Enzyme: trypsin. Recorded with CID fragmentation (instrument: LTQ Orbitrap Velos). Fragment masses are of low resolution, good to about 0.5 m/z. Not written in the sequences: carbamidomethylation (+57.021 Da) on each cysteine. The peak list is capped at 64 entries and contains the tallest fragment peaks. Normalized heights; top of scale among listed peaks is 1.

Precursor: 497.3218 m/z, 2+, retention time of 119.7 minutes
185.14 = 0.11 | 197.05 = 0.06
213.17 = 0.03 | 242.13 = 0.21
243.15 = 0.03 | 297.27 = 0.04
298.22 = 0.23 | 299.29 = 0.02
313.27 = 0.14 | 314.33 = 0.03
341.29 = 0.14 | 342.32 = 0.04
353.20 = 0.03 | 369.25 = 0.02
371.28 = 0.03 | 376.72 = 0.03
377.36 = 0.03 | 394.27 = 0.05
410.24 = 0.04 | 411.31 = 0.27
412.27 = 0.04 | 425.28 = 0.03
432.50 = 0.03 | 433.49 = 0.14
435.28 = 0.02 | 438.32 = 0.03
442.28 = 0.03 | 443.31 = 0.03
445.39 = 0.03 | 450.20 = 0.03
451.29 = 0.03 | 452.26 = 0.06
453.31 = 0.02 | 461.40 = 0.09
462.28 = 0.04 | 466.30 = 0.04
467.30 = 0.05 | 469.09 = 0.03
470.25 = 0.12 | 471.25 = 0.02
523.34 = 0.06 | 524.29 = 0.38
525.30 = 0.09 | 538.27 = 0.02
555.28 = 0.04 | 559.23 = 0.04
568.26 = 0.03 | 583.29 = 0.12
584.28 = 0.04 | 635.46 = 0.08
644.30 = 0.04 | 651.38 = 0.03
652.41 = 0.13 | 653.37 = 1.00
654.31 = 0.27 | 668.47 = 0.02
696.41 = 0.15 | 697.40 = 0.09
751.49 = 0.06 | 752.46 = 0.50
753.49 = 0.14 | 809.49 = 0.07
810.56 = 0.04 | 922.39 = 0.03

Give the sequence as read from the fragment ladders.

For precursor m/z 497.3218 and charge 2+: neutral mass 992.629 Da.

Reading from the C-terminal end, the y series starts at water plus a proton (19.018):
y(n) 185.14: +166.12 = an unassigned stretch
y(n) 298.22: +113.08 = L/I
y(n) 411.31: +113.09 = L/I
y(n) 524.29: +112.98 = L/I
y(n) 653.37: +129.08 = E
y(n) 752.46: +99.09 = V
Mass difference, last y ion to MH+: 241.18 = possibly K/Q + L/I (order not shown)

The b-ion series, read from the N-terminus, with a start of 1.007 (one proton):
b(n) 242.13: +241.12 = possibly K/Q + L/I (order not shown)
b(n) 341.29: +99.16 = V
b(n) 470.25: +128.96 = E
b(n) 583.29: +113.04 = L/I
b(n) 696.41: +113.12 = L/I
b(n) 809.49: +113.08 = L/I
Last b -> MH+ - H2O (whole peptide): 166.14 = an unassigned stretch

Reading, N- to C-terminus: <gap 241.12>VELLL<gap 166.12> (unresolved stretches are given as masses). L is written for L/I.

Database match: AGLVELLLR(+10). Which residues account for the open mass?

AGL weighs 241.143, for the gap of 241.12.
R(+10) weighs 166.109, for the gap of 166.12.
Whole peptide: calculated 992.626 Da, measured 992.629.

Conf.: 99%
Peak labels: 185.14 -> y1, 242.13 -> b3, 298.22 -> y2, 341.29 -> b4, 376.72 -> y6(2+), 394.27 -> y3-17, 411.31 -> y3, 412.27 -> y3 iso1, 433.49 -> y7(2+), 442.28 -> a5, 452.26 -> b5-18, 453.31 -> b5-18 iso1, 470.25 -> b5, 471.25 -> b5 iso1, 524.29 -> y4, 525.30 -> y4 iso1, 583.29 -> b6, 584.28 -> b6 iso1, 635.46 -> y5-18, 653.37 -> y5, 654.31 -> y5 iso1, 696.41 -> b7, 697.40 -> b7 iso1, 752.46 -> y6, 753.49 -> y6 iso1, 809.49 -> b8, 810.56 -> b8 iso1